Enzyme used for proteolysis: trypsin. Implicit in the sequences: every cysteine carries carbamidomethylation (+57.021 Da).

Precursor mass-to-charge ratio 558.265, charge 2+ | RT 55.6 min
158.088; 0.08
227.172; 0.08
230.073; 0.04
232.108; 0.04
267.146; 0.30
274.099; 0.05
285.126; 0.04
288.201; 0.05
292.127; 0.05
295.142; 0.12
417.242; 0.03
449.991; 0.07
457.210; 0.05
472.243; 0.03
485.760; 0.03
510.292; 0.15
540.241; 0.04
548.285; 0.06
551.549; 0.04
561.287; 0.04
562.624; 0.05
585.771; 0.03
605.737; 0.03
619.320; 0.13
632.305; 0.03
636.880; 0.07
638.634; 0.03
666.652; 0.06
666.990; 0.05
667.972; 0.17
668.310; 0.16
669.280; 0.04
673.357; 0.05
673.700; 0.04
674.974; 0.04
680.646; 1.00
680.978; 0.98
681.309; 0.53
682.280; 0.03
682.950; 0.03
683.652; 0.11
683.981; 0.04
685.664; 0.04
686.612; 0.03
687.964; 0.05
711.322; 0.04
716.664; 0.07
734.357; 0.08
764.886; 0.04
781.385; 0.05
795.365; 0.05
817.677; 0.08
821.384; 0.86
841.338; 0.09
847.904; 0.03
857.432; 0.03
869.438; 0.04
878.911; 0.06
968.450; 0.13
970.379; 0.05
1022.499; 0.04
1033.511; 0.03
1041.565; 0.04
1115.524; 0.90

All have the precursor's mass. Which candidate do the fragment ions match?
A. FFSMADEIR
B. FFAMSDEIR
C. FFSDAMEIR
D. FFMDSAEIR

The answer is FFSDAMEIR, option C.

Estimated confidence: confident
Annotation: 267.146 a2, 288.201 y2, 295.142 b2, 417.242 y3, 548.285 y4, 619.320 y5, 734.357 y6, 821.384 y7, 968.450 y8